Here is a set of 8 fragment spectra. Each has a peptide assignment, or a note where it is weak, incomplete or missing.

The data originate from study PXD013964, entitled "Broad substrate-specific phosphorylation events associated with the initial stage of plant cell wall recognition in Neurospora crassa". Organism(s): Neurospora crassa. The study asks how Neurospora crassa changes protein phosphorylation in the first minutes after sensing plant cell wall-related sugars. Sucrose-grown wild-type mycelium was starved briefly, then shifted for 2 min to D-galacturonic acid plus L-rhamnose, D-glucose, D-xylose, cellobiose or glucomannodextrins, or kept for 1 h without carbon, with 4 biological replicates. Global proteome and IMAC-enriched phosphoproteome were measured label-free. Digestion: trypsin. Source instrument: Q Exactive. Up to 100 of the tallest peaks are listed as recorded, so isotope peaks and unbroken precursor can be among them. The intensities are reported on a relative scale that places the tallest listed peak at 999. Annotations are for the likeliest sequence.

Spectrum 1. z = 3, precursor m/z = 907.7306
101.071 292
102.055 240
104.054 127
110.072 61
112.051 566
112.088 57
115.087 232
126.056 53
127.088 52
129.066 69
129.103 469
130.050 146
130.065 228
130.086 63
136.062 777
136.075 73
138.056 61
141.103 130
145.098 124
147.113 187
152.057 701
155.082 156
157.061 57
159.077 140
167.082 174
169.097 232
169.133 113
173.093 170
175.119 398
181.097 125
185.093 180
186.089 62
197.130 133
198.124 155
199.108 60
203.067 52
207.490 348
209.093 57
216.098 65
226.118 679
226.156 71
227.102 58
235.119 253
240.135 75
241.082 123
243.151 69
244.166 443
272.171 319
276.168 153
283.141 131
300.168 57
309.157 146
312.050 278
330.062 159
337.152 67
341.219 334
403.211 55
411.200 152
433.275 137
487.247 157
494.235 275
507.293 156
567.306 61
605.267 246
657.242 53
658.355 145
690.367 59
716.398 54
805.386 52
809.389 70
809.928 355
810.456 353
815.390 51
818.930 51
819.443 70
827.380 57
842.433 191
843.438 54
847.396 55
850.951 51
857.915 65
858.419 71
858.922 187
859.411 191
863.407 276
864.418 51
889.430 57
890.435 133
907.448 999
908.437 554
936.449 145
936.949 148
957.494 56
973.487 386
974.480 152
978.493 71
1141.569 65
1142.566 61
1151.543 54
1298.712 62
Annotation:
147.113 y1 +K
244.166 y2 +P
341.219 y3 +P
842.433 y7
973.487 y8 +M
487.247 y8++
936.449 y16++
130.050 b1 +[Acetyl]-S
129.103 y1-H2O
130.086 y1-NH3
226.156 y2-H2O
241.082 b2-H2O
102.055 a1
101.071 imm Q
104.054 imm M
112.088 imm R-NH3
843.438 y7 iso1
936.949 y16++ iso1
Peptide: [Acetyl]-SEPQGQT[Phospho]PQQTDDTIMSEREPPK
Probability correct: 60%
Alternatives: [Acetyl]-S[Phospho]EPQGQTPQQTDDTIMSEREPPK (confidence 25%)
The doubt is over which residue is modified.

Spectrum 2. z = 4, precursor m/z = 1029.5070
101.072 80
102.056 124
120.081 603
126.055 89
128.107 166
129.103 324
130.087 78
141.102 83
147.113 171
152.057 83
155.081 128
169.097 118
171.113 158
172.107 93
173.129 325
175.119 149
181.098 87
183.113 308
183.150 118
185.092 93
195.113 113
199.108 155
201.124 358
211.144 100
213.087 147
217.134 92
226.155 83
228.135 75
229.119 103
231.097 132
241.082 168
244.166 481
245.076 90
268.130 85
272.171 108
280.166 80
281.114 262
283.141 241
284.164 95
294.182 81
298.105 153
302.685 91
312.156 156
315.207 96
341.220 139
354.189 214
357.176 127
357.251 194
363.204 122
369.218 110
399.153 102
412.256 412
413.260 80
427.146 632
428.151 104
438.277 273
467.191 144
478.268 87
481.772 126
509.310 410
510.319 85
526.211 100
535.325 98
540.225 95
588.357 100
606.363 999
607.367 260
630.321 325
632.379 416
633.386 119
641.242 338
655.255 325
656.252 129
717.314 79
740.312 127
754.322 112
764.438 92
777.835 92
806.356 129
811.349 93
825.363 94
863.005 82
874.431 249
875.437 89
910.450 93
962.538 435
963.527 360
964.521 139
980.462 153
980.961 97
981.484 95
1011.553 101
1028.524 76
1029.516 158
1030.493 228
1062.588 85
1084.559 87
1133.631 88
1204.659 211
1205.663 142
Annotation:
147.113 y1 +K
315.207 y3 +PA
412.256 y4 +P
509.310 y5 +P
606.363 y6 +P
764.438 y8 +SA
962.538 y10 +PT
481.772 y10++
1204.659 y12 +EI
201.124 b2 +VT
874.431 b8
1084.559 b10 +PI
129.103 y1-H2O
130.087 y1-NH3
863.005 y17-H3PO4++
183.113 b2-H2O
312.156 b3-H2O
173.129 a2
357.176 int(PTSA)
363.204 int(APPP)
102.056 imm E
413.260 y4 iso1
607.367 y6 iso1
875.437 b8 iso1
1205.663 y12 iso1
Peptide: VTETESARPIS[Phospho]SGGVEDEVAPTS[Phospho]PIKLEIPTSAPPPPAK
Probability correct: 45%
Alternatives: VTETESARPISS[Phospho]GGVEDEVAPTS[Phospho]PIKLEIPTSAPPPPAK (confidence 35%)
The doubt is over which residue is modified.

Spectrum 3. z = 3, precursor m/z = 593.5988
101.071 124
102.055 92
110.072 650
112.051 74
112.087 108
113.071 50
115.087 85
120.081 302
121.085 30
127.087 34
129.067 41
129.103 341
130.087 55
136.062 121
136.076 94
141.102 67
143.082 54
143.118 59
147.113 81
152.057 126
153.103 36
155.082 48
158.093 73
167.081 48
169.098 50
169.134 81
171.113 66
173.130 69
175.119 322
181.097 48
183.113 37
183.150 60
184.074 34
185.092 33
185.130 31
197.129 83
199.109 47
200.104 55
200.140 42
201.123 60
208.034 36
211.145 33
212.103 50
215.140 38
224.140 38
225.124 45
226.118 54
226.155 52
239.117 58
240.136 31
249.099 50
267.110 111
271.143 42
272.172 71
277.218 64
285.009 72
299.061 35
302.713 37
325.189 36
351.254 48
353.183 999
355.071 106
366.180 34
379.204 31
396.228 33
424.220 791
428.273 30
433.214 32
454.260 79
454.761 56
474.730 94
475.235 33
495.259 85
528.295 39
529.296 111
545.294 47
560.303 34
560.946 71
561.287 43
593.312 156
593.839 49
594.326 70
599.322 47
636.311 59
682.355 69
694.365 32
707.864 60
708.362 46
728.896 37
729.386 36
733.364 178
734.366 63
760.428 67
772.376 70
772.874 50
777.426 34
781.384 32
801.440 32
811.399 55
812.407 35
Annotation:
175.119 y1 +R
636.311 y5
733.364 y6 +P
267.110 b2 +HE
366.180 b3 +V
240.136 b4++ +I
433.214 b7++ +RDD
158.093 y1-NH3
707.864 y12-H3PO4++
772.376 y13-H3PO4++
249.099 b2-H2O
474.730 b8-H3PO4++
239.117 a2
560.946 precursor-H3PO4+++
102.055 imm E
110.072 imm H
112.087 imm R-NH3
136.076 imm Y
475.235 b8-H3PO4++ iso1
708.362 y12-H3PO4++ iso1
734.366 y6 iso1
772.874 y13-H3PO4++ iso1
Peptide: HEVIRDDT[Phospho]PPSNYR
Probability correct: 99%
Precursor error: -2.2 ppm | Explained intensity: 27% | Stretches of unproven order: H1-E2, R5-D7, P10-Y13

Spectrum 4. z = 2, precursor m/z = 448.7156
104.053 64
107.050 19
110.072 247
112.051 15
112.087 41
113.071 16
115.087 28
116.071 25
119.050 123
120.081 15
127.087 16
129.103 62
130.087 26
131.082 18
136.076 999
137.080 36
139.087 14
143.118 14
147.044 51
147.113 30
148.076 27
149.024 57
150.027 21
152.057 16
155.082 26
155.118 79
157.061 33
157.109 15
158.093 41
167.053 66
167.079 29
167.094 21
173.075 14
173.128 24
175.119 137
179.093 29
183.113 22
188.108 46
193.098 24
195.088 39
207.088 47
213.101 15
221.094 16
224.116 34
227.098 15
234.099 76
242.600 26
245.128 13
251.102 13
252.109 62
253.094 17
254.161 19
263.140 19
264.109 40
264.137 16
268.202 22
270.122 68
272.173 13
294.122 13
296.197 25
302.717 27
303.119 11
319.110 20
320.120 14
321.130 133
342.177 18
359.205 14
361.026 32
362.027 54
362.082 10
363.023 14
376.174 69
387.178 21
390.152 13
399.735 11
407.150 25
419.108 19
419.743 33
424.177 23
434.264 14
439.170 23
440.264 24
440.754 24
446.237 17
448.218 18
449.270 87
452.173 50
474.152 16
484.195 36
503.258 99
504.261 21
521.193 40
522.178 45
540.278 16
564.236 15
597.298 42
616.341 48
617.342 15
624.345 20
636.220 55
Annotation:
175.119 y1 +R
359.205 y3 +PS
446.237 y4 +S
503.258 y5 +G
616.341 y6 +I
157.109 y1-H2O
158.093 y1-NH3
245.128 y2-NH3
342.177 y3-NH3
183.113 b2-H3PO4
296.197 b3-H3PO4
253.094 a2
112.087 imm R-NH3
504.261 y5 iso1
617.342 y6 iso1
Peptide: S[Phospho]IIGSPSR
Probability correct: 90%
Precursor error: +0.2 ppm | Explained intensity: 12% | Stretches of unproven order: S1-I2, P6-S7

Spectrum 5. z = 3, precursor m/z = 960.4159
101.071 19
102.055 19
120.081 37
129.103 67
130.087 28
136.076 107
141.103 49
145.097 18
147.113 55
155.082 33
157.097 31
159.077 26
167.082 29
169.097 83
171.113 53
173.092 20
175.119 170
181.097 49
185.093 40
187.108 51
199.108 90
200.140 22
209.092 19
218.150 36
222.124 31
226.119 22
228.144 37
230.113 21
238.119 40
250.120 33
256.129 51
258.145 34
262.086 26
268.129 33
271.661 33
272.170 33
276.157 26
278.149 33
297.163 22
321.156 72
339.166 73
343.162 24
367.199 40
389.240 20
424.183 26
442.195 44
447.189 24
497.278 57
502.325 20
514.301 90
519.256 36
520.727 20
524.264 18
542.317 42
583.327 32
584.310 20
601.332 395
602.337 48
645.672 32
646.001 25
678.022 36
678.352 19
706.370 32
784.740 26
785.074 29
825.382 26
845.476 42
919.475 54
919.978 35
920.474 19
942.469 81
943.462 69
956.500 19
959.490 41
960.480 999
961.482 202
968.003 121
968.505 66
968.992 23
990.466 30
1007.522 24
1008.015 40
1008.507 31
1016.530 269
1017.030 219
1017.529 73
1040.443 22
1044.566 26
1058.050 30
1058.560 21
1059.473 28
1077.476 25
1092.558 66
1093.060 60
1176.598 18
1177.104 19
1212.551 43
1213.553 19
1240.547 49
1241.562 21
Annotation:
175.119 y1 +R
514.301 y4 +PLE
1040.443 y8
520.727 y8++
990.466 b9
1077.476 b10 +S
1240.547 b11 +Y
497.278 y4-NH3
583.327 y5-H3PO4
942.469 y8-H3PO4
1059.473 b10-H2O
1212.551 a11
101.071 imm Q
102.055 imm E
120.081 imm F
136.076 imm Y
1213.553 a11 iso1
Peptide: RTQTEATSDSYPGTADASPFDS[Phospho]PLER
Probability correct: 85%
Alternatives: RTQTEATSDSYPGTADAS[Phospho]PFDSPLER (confidence 5%)
The doubt is over which residue is modified.
Precursor error: -1.2 ppm | Explained intensity: 14% | Stretches of unproven order: R1-D9, P12-S18, P19-S22, P23-E25

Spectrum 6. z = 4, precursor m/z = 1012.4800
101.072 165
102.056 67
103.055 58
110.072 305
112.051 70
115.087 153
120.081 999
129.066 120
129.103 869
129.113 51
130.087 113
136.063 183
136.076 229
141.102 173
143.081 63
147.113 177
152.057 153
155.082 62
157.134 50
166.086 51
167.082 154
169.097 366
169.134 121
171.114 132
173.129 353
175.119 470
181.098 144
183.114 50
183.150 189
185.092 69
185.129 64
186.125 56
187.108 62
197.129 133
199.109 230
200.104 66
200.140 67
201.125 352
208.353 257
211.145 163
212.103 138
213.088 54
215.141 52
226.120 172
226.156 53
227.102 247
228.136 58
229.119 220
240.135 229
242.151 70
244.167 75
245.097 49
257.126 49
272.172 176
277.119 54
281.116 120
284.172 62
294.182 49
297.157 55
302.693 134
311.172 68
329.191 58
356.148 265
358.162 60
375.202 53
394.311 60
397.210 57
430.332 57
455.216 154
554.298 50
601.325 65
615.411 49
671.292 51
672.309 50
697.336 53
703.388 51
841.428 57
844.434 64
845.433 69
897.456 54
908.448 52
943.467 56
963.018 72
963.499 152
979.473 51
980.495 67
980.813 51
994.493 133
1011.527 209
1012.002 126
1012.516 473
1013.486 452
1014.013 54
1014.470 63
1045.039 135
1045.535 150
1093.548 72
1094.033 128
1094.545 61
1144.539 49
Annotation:
147.113 y1 +K
284.172 y2 +H
841.428 y7
1045.039 y19++
1093.548 y20++ +P
201.125 b2 +IS
897.456 b8
994.493 b9 +P
129.103 y1-H2O
130.087 y1-NH3
183.114 b2-H2O
173.129 a2
101.072 imm Q
102.056 imm E
110.072 imm H
1045.535 y19++ iso1
Peptide: ISPEEVELPM[Oxidation]S[Phospho]PEVEVPTPAHEVIQSLGDQSDNIHK
Probability correct: 55%

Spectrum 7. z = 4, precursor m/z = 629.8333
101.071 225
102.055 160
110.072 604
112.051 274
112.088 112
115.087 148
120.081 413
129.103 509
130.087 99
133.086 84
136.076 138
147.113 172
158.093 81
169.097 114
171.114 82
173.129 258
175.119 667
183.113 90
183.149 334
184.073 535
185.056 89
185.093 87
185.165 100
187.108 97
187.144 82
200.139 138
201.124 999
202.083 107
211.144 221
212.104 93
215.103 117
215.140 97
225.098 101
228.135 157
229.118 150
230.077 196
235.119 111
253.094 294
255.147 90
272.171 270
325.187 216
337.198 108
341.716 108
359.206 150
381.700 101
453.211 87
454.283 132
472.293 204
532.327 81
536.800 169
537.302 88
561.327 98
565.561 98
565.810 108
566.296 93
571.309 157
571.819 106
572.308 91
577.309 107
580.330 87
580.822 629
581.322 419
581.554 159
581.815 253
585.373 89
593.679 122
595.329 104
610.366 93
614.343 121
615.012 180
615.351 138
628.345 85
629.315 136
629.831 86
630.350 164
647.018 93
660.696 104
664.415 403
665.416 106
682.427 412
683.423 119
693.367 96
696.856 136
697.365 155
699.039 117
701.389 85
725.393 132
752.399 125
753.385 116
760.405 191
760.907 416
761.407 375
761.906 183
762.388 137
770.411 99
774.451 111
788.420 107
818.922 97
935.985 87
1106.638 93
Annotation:
175.119 y1 +R
272.171 y2 +P
359.206 y3 +S
472.293 y4 +I
585.373 y5 +L
682.427 y6 +P
341.716 y6++
129.103 b2++ +KK
701.389 b6
788.420 b7 +S
770.411 b14++
158.093 y1-NH3
255.147 y2-NH3
454.283 y4-H2O
228.135 y4-NH3++
664.415 y6-H2O
1106.638 y10-H3PO4
610.366 y11-H3PO4++
629.831 precursor++++
325.187 int(PLN)
101.071 imm Q
102.055 imm E
112.088 imm R-NH3
665.416 y6-H2O iso1
Peptide: KKEDSISLNSPLNIS[Phospho]QPLISPR
Probability correct: 80%
Alternatives: KKEDSISLNS[Phospho]PLNISQPLISPR (confidence 15%)
The doubt is over which residue is modified.

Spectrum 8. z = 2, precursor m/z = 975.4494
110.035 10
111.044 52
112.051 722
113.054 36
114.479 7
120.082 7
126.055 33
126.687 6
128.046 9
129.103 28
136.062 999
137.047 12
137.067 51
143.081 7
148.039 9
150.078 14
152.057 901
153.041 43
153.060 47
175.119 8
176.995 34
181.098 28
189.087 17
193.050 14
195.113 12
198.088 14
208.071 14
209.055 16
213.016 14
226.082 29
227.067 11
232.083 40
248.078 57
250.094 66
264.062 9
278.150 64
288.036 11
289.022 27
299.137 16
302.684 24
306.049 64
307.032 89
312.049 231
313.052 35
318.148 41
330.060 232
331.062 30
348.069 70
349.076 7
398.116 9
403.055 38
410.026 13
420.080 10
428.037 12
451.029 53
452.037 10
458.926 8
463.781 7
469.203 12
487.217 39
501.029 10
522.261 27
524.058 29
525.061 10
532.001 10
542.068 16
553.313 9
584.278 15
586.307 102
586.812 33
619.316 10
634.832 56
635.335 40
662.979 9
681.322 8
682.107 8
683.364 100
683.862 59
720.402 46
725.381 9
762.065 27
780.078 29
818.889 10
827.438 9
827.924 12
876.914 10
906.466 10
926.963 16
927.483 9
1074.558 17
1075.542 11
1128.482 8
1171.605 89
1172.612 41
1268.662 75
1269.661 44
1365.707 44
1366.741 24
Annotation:
720.402 y7
906.466 y9 +AD
1074.558 y11 +PA
1171.605 y12 +P
586.307 y12++
1268.662 y13 +P
634.832 y13++
1365.707 y14 +P
683.364 y14++
189.087 b2 +TS
129.103 y1-H2O
487.217 b5-H3PO4
681.322 b7-H3PO4
586.812 y12++ iso1
635.335 y13++ iso1
683.862 y14++ iso1
1172.612 y12 iso1
1269.661 y13 iso1
Peptide: TSTNT[Phospho]PPPPAADTGASTRK
Probability correct: 60%
Alternatives: TST[Phospho]NTPPPPAADTGASTRK (confidence 15%); T[Phospho]STNTPPPPAADTGASTRK (confidence 10%)
The doubt is over which residue is modified.